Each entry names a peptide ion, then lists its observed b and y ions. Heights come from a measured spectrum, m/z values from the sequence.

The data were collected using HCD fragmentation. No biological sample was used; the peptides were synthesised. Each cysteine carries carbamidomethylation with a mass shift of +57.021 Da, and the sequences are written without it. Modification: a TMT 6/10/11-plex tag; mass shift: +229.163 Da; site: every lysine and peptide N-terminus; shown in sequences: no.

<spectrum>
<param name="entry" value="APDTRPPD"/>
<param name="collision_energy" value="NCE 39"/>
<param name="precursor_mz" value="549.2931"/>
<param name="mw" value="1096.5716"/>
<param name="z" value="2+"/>
<mz>231.098 301.207 328.150 385.722 398.260 399.193 434.248 482.774 484.251 513.287 585.299 614.335 700.326 770.436 797.379</mz>
<intensity>310 490 740 170 20 20 20 10 20 820 1000 80 30 40 220</intensity>
<assignment>"y2" "b1" "y3" "b5++" "b2" "y7++" "b6++" "b7++" "y4" "b3" "y5" "b4" "y6" "b5" "y7"</assignment>
</spectrum>

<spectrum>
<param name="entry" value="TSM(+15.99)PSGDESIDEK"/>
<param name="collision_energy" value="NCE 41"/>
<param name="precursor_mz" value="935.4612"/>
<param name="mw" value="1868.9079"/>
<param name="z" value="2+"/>
<mz>331.218 376.276 418.250 505.318 565.285 620.345 733.429 820.461 921.419 949.504 1064.531 1121.552 1208.584 1305.637</mz>
<intensity>450 590 760 1000 100 330 130 190 20 190 40 110 50 160</intensity>
<assignment>"b1" "y1" "b2" "y2" "b3" "y3" "y4" "y5" "b7" "y6" "y7" "y8" "y9" "y10"</assignment>
</spectrum>

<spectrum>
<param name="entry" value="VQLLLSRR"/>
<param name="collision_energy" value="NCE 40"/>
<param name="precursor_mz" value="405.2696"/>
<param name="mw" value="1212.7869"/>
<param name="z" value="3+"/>
<mz>166.114 175.119 209.630 266.172 322.714 329.239 331.220 379.256 418.252 443.285 457.297 520.345 531.336 570.381 644.420 683.465 757.504 885.563</mz>
<intensity>10 680 20 40 30 570 10 20 80 50 1000 10 80 290 40 70 20 20</intensity>
<assignment>"y2++" "y1" "y3++" "y4++" "y5++" "b1" "y2" "y6++" "y3" "y7++" "b2" "b7++" "y4" "b3" "y5" "b4" "y6" "y7"</assignment>
</spectrum>

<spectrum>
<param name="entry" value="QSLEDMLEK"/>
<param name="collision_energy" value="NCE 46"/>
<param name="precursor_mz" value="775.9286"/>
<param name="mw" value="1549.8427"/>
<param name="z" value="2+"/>
<mz>358.229 376.276 445.261 505.318 558.345 618.402 687.387 749.443 802.414 864.470 933.455 993.512 1046.539</mz>
<intensity>1000 490 720 210 200 100 210 110 850 40 80 20 20</intensity>
<assignment>"b1" "y1" "b2" "y2" "b3" "y3" "b4" "y4" "b5" "y5" "b6" "y6" "b7"</assignment>
</spectrum>

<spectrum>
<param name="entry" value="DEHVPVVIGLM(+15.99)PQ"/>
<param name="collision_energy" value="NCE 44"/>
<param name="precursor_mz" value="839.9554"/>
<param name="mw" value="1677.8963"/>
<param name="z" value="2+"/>
<mz>147.076 244.129 345.197 391.165 453.748 474.240 503.282 588.335 611.299 710.367 807.420 906.488 1005.557</mz>
<intensity>440 770 370 20 220 610 40 10 1000 530 30 40 10</intensity>
<assignment>"y1" "y2" "b1" "y3" "b6++" "b2" "b7++" "b9++" "b3" "b4" "b5" "b6" "b7"</assignment>
</spectrum>